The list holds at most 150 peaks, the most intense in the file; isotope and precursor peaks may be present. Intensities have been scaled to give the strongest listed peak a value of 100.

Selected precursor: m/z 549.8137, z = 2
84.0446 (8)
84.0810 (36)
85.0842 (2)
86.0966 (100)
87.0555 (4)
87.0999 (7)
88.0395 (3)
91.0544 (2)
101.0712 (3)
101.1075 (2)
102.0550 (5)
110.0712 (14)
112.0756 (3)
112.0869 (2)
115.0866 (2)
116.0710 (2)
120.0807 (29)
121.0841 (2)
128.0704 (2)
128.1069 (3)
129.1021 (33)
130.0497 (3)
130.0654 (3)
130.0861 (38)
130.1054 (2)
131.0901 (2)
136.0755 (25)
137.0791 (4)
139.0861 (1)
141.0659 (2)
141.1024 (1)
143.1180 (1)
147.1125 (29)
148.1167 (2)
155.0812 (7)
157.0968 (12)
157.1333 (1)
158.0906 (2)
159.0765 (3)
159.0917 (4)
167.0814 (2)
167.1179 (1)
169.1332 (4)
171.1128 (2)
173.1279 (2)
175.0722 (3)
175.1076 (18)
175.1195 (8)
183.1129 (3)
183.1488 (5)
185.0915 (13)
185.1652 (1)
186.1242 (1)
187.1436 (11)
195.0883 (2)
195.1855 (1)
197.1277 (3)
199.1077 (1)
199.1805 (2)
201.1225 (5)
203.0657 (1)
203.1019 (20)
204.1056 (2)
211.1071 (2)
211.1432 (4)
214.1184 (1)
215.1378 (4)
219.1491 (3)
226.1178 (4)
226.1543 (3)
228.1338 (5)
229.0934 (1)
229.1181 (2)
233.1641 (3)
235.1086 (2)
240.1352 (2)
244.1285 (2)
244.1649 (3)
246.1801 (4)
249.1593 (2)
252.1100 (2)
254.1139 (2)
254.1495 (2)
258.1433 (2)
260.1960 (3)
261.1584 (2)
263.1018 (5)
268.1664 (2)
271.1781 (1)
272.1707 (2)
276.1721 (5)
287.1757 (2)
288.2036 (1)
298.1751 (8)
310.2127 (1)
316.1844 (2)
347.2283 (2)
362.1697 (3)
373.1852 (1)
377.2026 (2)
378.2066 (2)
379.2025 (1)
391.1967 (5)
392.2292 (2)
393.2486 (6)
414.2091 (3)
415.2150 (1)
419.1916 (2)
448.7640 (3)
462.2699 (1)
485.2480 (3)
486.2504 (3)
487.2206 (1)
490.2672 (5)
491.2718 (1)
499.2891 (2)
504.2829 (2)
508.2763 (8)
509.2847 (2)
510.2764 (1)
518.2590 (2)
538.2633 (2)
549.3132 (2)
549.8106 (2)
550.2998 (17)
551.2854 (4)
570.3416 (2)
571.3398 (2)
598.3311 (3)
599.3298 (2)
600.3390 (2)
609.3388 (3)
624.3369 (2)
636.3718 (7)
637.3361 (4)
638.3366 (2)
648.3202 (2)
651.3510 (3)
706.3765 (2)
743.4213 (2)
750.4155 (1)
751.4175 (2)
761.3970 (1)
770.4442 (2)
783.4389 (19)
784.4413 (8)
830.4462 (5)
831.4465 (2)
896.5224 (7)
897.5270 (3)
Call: TTIFKDFVK
Probability correct: 0.99
Chemical formula: C53H83N11O14
Calculated mass: 1097.6121 Da
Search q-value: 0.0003
Protein match: Glycogen phosphorylase (GPH1, P06738)
Taxon: Saccharomyces cerevisiae
Observed mass: 1097.613 Da
Annotation:
  84.0810 immonium K-NH3
  85.0842 immonium K-NH3 M+1
  86.0966 immonium L/I
  87.0999 immonium L/I M+1
  88.0395 immonium D
  101.1075 immonium K
  120.0807 immonium F
  121.0841 immonium F M+1
  129.1021 y1-H2O
  130.0861 y1-NH3
  131.0901 y1-NH3 M+1
  147.1125 y1
  148.1167 y1 M+1
  175.1076 a2
  185.0915 b2-H2O
  187.1436 internal TI-CO
  197.1277 internal TI-H2O
  203.1019 b2
  204.1056 b2 M+1
  215.1378 internal TI
  233.1641 internal IF-CO
  235.1086 internal DF-CO
  244.1285 internal KD
  246.1801 y2
  261.1584 internal IF
  263.1018 internal DF
  276.1721 internal FK
  287.1757 b5-H2O^2
  298.1751 b3-H2O
  316.1844 b3
  362.1697 internal DFV
  391.1967 internal FKD
  393.2486 y3
  448.7640 y7^2
  490.2672 y4-H2O
  491.2718 y4-H2O M+1
  499.2891 y8^2
  504.2829 internal IFKD
  508.2763 y4
  509.2847 y4 M+1
  538.2633 internal FKDF
  549.8106 p^2
  636.3718 y5
  706.3765 b6
  783.4389 y6
  784.4413 y6 M+1
  896.5224 y7
  897.5270 y7 M+1

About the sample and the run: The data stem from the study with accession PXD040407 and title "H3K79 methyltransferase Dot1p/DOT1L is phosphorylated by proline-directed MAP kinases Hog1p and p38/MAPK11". Sample origin: Saccharomyces cerevisiae. Recorded for this sample: material: purified Dot1p protein (gel band). Proteins were subjected to digestion with trypsin. Which instrument? Q Exactive HF.